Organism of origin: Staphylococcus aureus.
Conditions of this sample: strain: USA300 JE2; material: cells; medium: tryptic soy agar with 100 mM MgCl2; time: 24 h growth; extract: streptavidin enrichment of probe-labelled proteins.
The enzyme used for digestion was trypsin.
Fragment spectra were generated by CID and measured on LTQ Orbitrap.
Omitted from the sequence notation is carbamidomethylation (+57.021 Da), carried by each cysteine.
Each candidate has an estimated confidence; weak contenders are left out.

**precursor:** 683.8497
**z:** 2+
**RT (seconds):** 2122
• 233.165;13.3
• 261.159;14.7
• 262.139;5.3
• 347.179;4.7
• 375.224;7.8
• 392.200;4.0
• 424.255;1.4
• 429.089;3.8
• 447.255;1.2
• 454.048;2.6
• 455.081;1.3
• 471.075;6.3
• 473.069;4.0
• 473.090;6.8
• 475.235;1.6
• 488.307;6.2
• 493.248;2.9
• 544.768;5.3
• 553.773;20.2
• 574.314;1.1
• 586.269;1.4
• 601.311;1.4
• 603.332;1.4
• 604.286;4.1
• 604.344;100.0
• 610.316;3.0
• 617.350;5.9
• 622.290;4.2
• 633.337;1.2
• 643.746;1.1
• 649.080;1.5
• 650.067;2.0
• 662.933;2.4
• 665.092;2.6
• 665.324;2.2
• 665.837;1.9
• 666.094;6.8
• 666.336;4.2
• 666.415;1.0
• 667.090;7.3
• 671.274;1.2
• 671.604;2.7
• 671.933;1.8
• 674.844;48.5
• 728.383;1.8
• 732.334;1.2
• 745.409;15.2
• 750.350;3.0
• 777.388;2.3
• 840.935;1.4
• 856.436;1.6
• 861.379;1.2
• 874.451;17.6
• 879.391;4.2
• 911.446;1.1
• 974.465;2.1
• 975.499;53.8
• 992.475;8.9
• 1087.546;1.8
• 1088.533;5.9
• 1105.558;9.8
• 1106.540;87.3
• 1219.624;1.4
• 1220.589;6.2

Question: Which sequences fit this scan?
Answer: FLMTEQELLDK (prob. 99%)

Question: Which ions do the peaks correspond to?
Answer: 233.165: a2 | 261.159: b2 | 262.139: y2 | 375.224: y3 | 392.200: b3 | 475.235: b4-H2O | 488.307: y4 | 493.248: b4 | 544.768: y9-H2O²⁺ | 553.773: y9²⁺ | 601.311: y10-H2O²⁺ | 604.286: b5-H2O | 610.316: y10²⁺ | 617.350: y5 | 622.290: b5 | 674.844: parent-H2O²⁺ | 728.383: y6-NH3 | 732.334: b6-H2O | 745.409: y6 | 750.350: b6 | 856.436: y7-H2O | 861.379: b7-H2O | 874.451: y7 | 879.391: b7 | 974.465: b8-H2O | 975.499: y8 | 992.475: b8 | 1087.546: b9-H2O | 1088.533: b9-NH3 | 1105.558: b9 | 1106.540: y9 | 1219.624: y10 | 1220.589: b10

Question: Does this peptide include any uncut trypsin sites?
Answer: No, none.

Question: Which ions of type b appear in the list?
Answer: b2, b3, b4, b5, b6, b7, b8, b9 and b10.

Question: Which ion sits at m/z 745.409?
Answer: The peak at m/z 745.409 comes from y6, that is, the last 6 residues (QELLDK), charge 1+.

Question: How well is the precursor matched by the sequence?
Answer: Calculation gives m/z 683.8498, hence an error of -0.1 ppm.